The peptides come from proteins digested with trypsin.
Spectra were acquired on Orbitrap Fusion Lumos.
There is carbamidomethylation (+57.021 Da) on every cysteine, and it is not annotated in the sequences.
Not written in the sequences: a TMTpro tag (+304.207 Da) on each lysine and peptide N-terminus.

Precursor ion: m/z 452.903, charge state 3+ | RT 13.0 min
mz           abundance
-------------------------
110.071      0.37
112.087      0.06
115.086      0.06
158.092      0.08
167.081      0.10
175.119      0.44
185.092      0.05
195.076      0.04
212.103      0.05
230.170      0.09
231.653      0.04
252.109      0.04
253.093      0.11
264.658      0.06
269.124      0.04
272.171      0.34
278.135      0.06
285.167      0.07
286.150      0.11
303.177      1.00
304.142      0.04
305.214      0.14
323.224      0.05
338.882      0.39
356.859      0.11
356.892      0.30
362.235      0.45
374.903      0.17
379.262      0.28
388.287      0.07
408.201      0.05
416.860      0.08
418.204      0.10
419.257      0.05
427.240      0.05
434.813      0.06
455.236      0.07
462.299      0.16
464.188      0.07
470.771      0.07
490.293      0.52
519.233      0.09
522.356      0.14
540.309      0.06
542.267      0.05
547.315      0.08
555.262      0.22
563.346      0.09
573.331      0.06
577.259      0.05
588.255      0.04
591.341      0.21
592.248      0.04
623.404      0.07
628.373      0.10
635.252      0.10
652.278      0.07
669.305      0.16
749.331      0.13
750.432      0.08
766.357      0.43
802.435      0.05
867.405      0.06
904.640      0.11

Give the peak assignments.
{"y1": 175.119, "y2": 303.177, "y3": 418.204, "y4": 555.262, "y4 2+": 278.135, "y5": 669.305, "y6": 766.357, "y7": 867.405, "b1": 362.235, "b2": 490.293, "b3": 591.341, "b5": 802.435, "y1-NH3": 158.092, "y2-H2O": 285.167, "y2-NH3": 286.150, "y5-NH3": 652.278, "y6-NH3": 749.331, "b3-H2O": 573.331, "a2": 462.299, "a3": 563.346, "int(PN)": 212.103, "int(NH)": 252.109, "int(HN[Deamidated])": 253.093, "int(PNHN[Deamidated])": 464.188, "int(PNHN[Deamidated]Q)": 592.248, "immonium H": 110.071, "immonium R-NH3": 112.087, "cleaved tag": 305.214}

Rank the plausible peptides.
GQTPNHN[Deamidated]QR
Posterior probability: 99%

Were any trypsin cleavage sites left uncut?
Missed sites: 0.